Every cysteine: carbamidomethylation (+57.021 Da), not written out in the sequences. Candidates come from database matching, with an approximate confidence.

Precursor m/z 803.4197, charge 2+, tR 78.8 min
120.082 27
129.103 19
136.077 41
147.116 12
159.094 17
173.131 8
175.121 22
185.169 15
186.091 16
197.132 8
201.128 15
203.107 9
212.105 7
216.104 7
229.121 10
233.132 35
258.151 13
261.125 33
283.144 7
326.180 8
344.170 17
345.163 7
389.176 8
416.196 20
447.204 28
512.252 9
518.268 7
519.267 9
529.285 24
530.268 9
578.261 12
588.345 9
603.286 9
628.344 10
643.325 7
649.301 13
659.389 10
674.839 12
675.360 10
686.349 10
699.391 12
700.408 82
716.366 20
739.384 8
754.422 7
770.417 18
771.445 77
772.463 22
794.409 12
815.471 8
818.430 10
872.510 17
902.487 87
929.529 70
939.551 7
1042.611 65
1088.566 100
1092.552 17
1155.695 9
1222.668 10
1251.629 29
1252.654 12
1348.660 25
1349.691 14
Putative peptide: VGTPYWMAPEVVTR (99%)
Elemental formula: C74H112N18O20S | Monoisotopic mass: 1604.8021 Da | Precursor error: +14.2 ppm | Explained intensity: 52% | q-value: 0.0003 | Precursor neutral mass: 1604.825 Da | Order not shown by the fragments: V1-T3, P9-T13
Fragment assignments: 175.121 (y1), 700.408 (y6), 771.445 (y7), 902.487 (y8), 1088.566 (y9), 1251.629 (y10), 1348.660 (y11), 674.839 (y11^2), 258.151 (b3), 518.268 (b5), 754.422 (y7-17), 716.366 (y12-18^2), 129.103 (a2), 794.409 (prec-18^2), 229.121 (internal EV), 233.132 (internal PY-28), 261.125 (internal PY), 447.204 (internal PYW), 136.077 (Y immonium), 159.094 (W immonium)

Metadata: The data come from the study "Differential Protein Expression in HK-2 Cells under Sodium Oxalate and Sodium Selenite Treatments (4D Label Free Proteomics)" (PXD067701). The sample was obtained from Homo sapiens. The sample: strain: HK-2; material: cells. The protein sample was treated with trypsin for digestion. The spectra come from Q Exactive, and fragmentation was by HCD.